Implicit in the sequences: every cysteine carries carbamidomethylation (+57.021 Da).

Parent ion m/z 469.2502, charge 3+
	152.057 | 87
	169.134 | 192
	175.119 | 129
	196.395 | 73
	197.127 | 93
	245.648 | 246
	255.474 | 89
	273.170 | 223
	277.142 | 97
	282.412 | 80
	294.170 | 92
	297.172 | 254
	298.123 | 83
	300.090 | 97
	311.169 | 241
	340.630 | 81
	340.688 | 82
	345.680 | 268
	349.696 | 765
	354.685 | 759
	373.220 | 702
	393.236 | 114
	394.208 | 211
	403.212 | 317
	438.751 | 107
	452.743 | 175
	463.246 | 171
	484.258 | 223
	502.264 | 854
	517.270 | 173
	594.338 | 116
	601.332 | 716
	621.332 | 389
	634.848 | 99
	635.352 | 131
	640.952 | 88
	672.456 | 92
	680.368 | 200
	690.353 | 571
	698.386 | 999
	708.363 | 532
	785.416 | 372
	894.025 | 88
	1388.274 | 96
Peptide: HRVPMSPVEPTR
Confidence: 0.99
Formula: C60H100N20O17S
Monoisotopic mass: 1404.7296 Da
Precursor error: -0.6 ppm
Intensity explained: 84%
Backbone bonds with an ion: 10 of 11
Precursor neutral mass: 1404.729 Da
Identified fragments: {"y1 +R": 175.119, "y3 +PT": 373.220, "y4 +E": 502.264, "y5 +V": 601.332, "y6 +P": 698.386, "y6²⁺": 349.696, "y7 +S": 785.416, "y11²⁺": 634.848, "b2 +HR": 294.170, "b3 +V": 393.236, "b4²⁺ +P": 245.648, "b5 +M": 621.332, "b5²⁺": 311.169, "b6 +S": 708.363, "b6²⁺": 354.685, "b7²⁺ +P": 403.212, "b8²⁺ +V": 452.743, "b9²⁺ +E": 517.270, "y6-H2O": 680.368, "y6-H2O²⁺": 340.688, "b2-NH3": 277.142, "b6-H2O": 690.353, "b6-H2O²⁺": 345.680, "b7-H2O²⁺": 394.208, "precursor-H2O³⁺": 463.246, "int(VP-CO)": 169.134, "int(VP)": 197.127, "y11²⁺ iso1": 635.352}

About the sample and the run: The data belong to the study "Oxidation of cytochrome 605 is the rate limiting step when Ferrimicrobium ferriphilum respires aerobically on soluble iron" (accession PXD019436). Source organism: Ferrimicrobium acidiphilum DSM 19497. Experimental condition: strain: DSM 19497; material: cells. Digestion was done with trypsin. Precursors were fragmented using HCD; instrument: Orbitrap Fusion.